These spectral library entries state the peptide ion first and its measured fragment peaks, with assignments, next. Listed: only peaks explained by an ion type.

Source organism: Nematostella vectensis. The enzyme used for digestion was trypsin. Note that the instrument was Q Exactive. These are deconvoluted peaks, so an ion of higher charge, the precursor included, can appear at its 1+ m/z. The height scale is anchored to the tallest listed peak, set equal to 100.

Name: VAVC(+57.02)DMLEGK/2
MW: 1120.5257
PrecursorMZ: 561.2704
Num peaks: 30
84.0447 13 Imm-E-H2O
84.0813 39 Imm-K-NH3
86.0969 100 Imm-L/I
102.0554 10 Imm-E
104.0532 17 Imm-M
129.1023 69 y1-H2O
130.0861 13 y1-NH3
133.0433 8 Imm-C(cam)
143.1179 77 a2
147.1129 19 y1
171.1127 85 b2
204.1341 22 y2
215.1379 5 internal LE-CO
243.1344 7 internal LE
245.1288 7 internal ML
260.1059 9 internal VC(+57.02)
270.1812 6 b3
276.0641 5 internal C(+57.02)D
315.1671 8 y3-H2O
333.1768 15 y3
375.1322 5 internal VC(+57.02)D
407.1041 7 internal C(+57.02)DM
430.2076 6 b4
446.2594 11 y4
520.1866 6 internal C(+57.02)DML
577.2975 15 y5
692.3242 22 y6
852.3564 63 y7
951.4231 40 y8
1022.4547 15 y9
Conf.: very high, 99%

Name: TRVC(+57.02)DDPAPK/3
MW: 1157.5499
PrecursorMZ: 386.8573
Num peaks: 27
84.0814 52 Imm-K-NH3
88.0399 22 Imm-D
101.1076 4 Imm-K
129.1023 75 y1-H2O
130.0860 17 y1-NH3
133.0430 13 Imm-C(cam)
141.1019 5 internal PA-CO
147.1128 22 y1
169.0969 12 internal PA
206.6302 30 y4++
213.0863 2 internal DP
226.1552 22 y2-H2O
231.0624 3 internal DD
241.1292 24 b2-NH3
244.1655 100 y2
258.1567 23 b2
260.1055 4 internal VC(+57.02)
315.2030 18 y3
329.2296 3 a3
357.2236 17 b3
391.0938 3 internal C(+57.02)DD
412.2543 50 y4
489.2558 3 a4
517.2537 16 b4
632.2828 28 b5
642.3077 3 y6
747.3069 21 b6
Conf.: very high, 99%